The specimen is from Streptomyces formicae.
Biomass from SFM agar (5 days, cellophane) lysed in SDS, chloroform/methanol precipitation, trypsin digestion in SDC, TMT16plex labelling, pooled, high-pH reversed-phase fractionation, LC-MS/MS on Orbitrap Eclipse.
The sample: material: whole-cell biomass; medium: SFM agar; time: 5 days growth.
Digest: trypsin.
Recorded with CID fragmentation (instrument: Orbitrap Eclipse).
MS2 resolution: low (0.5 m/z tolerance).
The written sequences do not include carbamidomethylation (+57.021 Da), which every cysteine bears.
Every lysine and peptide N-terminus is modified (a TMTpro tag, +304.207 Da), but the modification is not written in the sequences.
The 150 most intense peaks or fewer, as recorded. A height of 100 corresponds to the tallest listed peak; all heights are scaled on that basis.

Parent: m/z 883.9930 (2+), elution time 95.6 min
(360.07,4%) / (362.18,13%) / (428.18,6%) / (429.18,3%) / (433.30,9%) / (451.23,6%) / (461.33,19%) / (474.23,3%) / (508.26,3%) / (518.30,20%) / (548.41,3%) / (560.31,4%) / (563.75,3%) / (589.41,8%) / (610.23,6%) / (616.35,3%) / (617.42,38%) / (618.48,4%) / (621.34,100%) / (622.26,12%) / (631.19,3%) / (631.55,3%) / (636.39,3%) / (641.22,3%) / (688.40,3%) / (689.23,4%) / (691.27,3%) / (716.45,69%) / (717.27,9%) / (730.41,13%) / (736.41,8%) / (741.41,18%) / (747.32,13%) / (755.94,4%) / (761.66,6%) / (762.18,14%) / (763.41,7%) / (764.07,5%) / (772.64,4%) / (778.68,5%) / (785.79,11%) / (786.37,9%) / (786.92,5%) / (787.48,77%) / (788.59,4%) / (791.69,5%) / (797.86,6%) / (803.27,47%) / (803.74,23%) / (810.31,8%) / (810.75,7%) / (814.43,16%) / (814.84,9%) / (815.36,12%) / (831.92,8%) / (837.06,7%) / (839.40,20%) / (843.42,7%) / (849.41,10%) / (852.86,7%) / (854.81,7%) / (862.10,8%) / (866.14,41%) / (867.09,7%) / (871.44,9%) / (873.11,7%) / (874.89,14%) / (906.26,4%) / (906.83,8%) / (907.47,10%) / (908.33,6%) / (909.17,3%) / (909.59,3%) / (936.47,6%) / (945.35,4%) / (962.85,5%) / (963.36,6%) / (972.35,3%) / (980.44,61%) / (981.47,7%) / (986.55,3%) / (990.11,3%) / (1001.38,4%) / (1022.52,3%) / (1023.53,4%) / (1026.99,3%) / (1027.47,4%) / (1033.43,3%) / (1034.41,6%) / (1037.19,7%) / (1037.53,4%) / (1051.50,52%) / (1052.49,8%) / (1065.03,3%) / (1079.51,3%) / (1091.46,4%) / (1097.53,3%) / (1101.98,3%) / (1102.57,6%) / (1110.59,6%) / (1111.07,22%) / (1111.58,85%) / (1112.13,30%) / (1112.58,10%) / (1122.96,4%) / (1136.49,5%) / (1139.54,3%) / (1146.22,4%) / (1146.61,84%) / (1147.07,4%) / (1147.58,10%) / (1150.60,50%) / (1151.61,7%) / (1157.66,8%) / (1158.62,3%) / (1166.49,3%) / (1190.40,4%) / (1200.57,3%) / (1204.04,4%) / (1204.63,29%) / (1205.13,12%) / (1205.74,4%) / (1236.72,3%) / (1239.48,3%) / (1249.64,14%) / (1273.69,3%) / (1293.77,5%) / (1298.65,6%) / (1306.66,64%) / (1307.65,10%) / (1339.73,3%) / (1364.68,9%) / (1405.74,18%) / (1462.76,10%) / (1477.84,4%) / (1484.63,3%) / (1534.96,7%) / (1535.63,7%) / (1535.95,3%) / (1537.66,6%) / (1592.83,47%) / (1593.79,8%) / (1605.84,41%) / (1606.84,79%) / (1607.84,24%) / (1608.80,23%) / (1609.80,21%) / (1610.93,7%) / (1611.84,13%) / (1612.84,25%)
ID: GVGVVAPFDFALDR (confidence 0.99)
Mods: only the fixed ones; Calculated mass: 1765.9688 Da; Precursor mass error: +1.5 ppm; Intensity explained: 44%; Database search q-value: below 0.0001; Protein match: Decarboxylase (KY5_2968c, A0A291Q8Z1); Organism: Streptomyces formicae; Neutral mass: 1765.971 Da; Residues the ladder does not order: P7-F8
Peak annotations:
| m/z | ion |
|---|---|
| 362.18 | b1 |
| 433.30 | a2 |
| 461.33 | b2 |
| 474.23 | y4 |
| 518.30 | b3 |
| 589.41 | a4 |
| 617.42 | b4 |
| 618.48 | b4 iso1 |
| 621.34 | y5 |
| 622.26 | y5 iso1 |
| 688.40 | a5 |
| 716.45 | b5 |
| 717.27 | b5 iso1 |
| 736.41 | y6 |
| 787.48 | b6 |
| 788.59 | b6 iso1 |
| 874.89 | precursor-H2O^2+ |
| 980.44 | y8 |
| 981.47 | y8 iso1 |
| 1051.50 | y9 |
| 1052.49 | y9 iso1 |
| 1146.61 | b9 |
| 1150.60 | y10 |
| 1151.61 | y10 iso1 |
| 1249.64 | y11 |
| 1293.77 | b10 |
| 1306.66 | y12 |
| 1307.65 | y12 iso1 |
| 1364.68 | b11 |
| 1405.74 | y13 |
| 1477.84 | b12 |
| 1592.83 | b13 |
| 1593.79 | b13 iso1 |